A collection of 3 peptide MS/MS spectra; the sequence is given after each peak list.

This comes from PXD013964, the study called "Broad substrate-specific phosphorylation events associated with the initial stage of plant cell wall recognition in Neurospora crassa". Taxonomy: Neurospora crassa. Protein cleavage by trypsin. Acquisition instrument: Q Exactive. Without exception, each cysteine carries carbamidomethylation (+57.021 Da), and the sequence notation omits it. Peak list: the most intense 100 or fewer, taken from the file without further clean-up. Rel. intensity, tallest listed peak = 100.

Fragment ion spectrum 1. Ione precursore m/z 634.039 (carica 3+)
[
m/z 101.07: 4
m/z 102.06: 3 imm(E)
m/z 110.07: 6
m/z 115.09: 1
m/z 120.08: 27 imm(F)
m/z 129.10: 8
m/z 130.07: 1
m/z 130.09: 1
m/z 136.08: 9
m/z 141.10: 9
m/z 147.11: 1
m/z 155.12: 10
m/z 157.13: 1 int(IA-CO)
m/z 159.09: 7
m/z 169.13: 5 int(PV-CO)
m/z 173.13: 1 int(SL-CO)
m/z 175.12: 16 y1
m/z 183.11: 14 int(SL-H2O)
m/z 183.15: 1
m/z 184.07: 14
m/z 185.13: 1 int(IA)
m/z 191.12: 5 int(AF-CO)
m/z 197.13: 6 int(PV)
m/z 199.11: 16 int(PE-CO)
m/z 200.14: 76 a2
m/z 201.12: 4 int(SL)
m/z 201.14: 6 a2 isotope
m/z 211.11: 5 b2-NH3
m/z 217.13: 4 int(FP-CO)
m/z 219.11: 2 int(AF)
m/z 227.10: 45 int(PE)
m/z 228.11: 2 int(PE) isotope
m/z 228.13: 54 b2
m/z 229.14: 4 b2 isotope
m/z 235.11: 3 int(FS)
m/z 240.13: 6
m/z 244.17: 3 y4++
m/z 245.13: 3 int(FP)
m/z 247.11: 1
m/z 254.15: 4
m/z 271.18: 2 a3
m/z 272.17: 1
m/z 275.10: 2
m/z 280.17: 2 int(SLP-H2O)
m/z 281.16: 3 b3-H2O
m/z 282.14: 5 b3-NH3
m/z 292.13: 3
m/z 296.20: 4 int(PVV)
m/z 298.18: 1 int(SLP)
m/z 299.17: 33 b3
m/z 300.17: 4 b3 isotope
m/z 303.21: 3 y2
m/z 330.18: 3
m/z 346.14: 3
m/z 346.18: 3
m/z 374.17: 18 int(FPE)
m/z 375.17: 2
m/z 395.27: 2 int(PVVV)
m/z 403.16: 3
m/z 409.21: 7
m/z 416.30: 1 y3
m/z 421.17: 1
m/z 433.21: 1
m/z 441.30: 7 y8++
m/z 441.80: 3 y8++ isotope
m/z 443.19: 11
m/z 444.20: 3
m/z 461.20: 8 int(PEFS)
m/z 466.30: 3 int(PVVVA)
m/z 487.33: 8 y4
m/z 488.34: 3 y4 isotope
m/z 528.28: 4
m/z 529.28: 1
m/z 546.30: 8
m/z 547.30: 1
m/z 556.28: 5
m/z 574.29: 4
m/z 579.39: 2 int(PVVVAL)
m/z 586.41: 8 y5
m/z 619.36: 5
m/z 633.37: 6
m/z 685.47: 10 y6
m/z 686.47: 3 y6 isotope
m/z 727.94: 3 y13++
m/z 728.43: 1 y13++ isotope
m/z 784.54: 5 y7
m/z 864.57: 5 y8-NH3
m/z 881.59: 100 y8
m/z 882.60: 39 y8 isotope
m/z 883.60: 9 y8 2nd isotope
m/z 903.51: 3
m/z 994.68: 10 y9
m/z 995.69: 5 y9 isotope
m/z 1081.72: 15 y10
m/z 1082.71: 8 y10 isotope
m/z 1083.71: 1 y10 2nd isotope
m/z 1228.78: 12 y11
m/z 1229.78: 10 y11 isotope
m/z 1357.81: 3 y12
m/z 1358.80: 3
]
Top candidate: NIAFPEFSLPVVVALKR, probability 0.99

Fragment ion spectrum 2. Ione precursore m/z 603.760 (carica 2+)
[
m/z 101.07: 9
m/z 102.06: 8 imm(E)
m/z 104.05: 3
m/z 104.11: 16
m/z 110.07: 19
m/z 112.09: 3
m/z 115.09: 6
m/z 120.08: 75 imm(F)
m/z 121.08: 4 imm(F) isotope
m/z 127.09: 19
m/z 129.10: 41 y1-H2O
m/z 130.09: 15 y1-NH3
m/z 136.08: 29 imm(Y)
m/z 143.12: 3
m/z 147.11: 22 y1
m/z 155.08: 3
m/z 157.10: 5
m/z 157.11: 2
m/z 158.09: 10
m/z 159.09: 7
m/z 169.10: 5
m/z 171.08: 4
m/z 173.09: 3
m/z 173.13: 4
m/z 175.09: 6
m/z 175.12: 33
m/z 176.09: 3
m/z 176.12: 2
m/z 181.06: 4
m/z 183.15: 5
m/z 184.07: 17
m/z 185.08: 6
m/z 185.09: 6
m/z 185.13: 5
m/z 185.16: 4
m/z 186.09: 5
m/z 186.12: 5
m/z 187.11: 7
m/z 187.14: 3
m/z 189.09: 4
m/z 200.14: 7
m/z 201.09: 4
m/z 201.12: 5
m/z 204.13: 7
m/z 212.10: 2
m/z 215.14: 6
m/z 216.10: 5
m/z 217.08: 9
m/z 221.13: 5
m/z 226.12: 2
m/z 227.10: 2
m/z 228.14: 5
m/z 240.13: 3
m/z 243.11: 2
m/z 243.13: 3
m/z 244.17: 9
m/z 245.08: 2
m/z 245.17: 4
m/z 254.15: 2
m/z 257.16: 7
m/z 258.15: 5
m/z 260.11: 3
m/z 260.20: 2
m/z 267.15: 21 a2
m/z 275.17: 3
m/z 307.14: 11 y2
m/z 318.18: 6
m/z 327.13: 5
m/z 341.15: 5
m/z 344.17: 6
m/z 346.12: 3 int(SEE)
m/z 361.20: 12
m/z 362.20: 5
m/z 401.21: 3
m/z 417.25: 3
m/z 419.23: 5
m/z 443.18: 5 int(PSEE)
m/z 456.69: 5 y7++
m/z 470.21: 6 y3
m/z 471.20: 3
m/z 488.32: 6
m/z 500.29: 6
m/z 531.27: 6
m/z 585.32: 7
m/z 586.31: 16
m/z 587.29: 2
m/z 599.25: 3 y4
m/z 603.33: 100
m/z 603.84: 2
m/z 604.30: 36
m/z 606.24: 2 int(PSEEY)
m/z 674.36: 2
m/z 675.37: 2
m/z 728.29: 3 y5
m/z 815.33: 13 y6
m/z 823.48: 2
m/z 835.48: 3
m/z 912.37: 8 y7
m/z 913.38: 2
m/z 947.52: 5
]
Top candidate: FFPSEEYCK, probability 0.99

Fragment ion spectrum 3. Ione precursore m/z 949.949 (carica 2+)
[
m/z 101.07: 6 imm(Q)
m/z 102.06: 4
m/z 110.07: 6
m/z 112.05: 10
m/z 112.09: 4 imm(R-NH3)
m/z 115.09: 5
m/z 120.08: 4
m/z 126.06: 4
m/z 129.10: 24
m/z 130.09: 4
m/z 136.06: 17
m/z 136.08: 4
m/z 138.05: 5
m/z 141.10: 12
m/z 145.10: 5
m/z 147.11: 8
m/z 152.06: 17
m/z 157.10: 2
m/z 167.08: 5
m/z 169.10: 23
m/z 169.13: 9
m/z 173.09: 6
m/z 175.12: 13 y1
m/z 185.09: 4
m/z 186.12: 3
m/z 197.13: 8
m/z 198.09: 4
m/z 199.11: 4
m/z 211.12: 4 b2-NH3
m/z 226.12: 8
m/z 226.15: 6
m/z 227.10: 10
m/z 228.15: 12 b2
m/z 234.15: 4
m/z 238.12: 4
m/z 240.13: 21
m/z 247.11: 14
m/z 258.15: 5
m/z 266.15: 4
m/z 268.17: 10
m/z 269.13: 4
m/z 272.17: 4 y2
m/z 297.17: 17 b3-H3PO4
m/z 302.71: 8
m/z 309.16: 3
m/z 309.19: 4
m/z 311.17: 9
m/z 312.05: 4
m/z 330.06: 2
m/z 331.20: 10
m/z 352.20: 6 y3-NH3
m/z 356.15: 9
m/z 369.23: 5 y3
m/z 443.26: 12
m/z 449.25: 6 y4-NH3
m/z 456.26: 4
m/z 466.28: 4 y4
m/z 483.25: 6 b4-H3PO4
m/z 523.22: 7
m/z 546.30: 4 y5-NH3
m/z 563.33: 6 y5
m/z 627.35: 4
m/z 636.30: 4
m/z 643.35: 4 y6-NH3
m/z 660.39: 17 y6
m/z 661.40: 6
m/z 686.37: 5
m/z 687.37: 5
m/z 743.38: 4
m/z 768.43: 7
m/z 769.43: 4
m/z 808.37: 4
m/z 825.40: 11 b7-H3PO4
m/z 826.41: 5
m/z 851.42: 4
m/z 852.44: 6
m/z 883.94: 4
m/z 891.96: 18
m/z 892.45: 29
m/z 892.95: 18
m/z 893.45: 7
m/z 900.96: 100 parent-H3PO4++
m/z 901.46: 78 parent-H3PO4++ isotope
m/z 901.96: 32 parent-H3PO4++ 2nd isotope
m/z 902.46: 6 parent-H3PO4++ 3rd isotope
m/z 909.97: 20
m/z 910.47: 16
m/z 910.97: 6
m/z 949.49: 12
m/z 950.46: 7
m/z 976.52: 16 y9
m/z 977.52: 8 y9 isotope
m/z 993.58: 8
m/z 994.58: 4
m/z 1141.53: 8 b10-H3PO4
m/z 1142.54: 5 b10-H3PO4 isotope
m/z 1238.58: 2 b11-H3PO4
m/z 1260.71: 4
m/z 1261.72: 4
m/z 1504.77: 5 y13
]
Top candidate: RAS(ph)WLNDTSQPPPPPR, probability 0.99